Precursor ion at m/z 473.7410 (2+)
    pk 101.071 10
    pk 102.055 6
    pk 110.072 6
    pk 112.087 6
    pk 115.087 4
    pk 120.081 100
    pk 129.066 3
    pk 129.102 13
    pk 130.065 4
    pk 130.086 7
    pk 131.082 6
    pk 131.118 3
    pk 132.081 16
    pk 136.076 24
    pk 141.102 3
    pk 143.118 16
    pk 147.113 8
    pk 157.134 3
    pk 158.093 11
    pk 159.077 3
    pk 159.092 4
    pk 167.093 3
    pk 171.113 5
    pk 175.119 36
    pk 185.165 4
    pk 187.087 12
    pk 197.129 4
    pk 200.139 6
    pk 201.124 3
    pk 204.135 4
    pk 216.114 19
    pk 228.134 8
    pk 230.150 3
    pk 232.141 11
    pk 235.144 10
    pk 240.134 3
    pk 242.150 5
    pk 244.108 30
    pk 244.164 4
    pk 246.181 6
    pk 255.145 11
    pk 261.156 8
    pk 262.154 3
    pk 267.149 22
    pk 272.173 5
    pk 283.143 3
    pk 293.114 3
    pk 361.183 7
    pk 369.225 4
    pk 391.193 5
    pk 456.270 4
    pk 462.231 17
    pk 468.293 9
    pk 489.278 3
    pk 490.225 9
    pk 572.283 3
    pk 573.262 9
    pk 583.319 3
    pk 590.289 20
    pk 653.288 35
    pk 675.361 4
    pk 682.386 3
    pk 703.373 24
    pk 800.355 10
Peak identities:
m/z 175.119: y1
m/z 391.193: y3
m/z 462.231: y4
m/z 590.289: y5
m/z 703.373: y6
m/z 244.108: b2
m/z 158.093: y1-NH3
m/z 572.283: y5-H2O
m/z 573.262: y5-NH3
m/z 216.114: a2
m/z 101.071: imm Q
m/z 112.087: imm R-NH3
m/z 159.092: imm W
First choice: GWLQATDR
Assignment confidence: high
Elemental formula: C41H63N13O13 | Calculated mass: 945.4668 Da | Precursor mass error: +0.7 ppm | Explained intensity: 30% | Backbone bonds with an ion: 5 of 7 | Protein match: 4-alpha-glucanotransferase (A1356_03960, A0A291IFS0) | Residues: 84-91
Probable co-eluting peptide: YVVDVPPR, charge 2, m/z 472.76; its peaks: y2 272.173, y3 369.225, y4 468.293, y5 583.319, y6 682.386

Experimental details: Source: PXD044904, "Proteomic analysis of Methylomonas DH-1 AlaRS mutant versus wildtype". The sample material stems from Methylomonas sp. Recorded for this sample: strain: DH-1; material: cells; medium: nitrate mineral salts medium with 20% methane. The peptides come from proteins digested with trypsin. Mass spectrometer: Q Exactive Plus. Fragmentation method: HCD.